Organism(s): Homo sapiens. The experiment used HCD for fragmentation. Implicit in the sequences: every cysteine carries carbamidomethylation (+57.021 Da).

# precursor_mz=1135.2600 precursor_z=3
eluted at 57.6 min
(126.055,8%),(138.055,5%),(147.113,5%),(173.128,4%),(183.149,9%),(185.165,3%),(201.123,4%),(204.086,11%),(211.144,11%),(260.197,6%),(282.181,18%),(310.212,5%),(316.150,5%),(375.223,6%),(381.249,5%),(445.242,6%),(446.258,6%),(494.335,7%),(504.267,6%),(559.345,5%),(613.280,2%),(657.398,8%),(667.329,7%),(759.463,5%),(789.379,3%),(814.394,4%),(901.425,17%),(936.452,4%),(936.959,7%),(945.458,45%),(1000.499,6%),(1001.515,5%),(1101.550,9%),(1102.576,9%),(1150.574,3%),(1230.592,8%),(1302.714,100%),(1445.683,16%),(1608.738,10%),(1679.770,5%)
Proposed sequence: [+43.0058]-FRVQMLLNEKVLPLAYSQETVSFYEDLK 95%
Elemental formula: C156H243N37O46S | Intensity explained: 79% | Bond coverage: 16 of 27 | Protein match: Multiple inositol polyphosphate phosphatase 1 (MINPP1, Q9UNW1) | Species: Homo sapiens | Measured neutral mass: 3402.758 Da
Annotation:
(126.055,8%) = ?,(138.055,5%) = ?,(147.113,5%) = y1+,(173.128,4%) = int. TV-CO,(183.149,9%) = int. LP-CO,(185.165,3%) = ?,(201.123,4%) = int. TV,(204.086,11%) = ?,(211.144,11%) = int. LP,(260.197,6%) = y2+,(282.181,18%) = int. PLA,(310.212,5%) = int. VLP,(316.150,5%) = ?,(375.223,6%) = y3+,(381.249,5%) = ?,(445.242,6%) = int. PLAY,(446.258,6%) = b3+,(494.335,7%) = ?,(504.267,6%) = y4+,(559.345,5%) = ?,(613.280,2%) = ?,(657.398,8%) = ?,(667.329,7%) = y5+,(759.463,5%) = ?,(789.379,3%) = ?,(814.394,4%) = y6+,(901.425,17%) = y7+,(936.452,4%) = y16-H2O++,(936.959,7%) = y16-NH3++,(945.458,45%) = y16++,(1000.499,6%) = y8+,(1001.515,5%) = ?,(1101.550,9%) = y9+,(1102.576,9%) = ?,(1150.574,3%) = ?,(1230.592,8%) = y10+,(1302.714,100%) = b10+,(1445.683,16%) = y12+,(1608.738,10%) = y13+,(1679.770,5%) = y14+